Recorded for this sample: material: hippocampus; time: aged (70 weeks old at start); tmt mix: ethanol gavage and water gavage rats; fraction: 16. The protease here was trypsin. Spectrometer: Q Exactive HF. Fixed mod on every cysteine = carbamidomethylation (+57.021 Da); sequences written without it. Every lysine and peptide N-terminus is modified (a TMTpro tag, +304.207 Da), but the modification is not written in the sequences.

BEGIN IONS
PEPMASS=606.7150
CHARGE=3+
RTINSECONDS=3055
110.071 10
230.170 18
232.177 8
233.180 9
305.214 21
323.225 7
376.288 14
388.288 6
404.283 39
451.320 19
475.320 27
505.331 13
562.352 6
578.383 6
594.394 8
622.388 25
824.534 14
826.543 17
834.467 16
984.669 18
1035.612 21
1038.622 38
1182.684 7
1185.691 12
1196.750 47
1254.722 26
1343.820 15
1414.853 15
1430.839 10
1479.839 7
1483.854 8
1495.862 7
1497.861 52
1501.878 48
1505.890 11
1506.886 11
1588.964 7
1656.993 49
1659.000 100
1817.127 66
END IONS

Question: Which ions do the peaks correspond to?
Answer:
m/z 451.320: y1
m/z 984.669: y3
m/z 1196.750: y5
m/z 1343.820: y6
m/z 1414.853: y7
m/z 404.283: b1
m/z 475.320: b2
m/z 622.388: b3
m/z 834.467: b5
m/z 376.288: a1
m/z 594.394: a3
m/z 305.214: intact tag

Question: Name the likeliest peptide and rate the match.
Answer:
- VAFPDTKK | confident, 99%

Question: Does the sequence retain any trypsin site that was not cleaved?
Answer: Yes; the enzyme missed 1, after K7.

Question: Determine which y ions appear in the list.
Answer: y1, y3, y5, y6 and y7.

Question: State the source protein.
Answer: Alpha/beta hydrolase domain-containing protein 17A (Abhd17a, Q5XIJ5), residues 220 to 227; number of other genes with the same peptide: 2.

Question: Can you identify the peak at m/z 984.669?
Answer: Peak at m/z 984.669, assigned y3: the last 3 residues (TKK), charge 1+.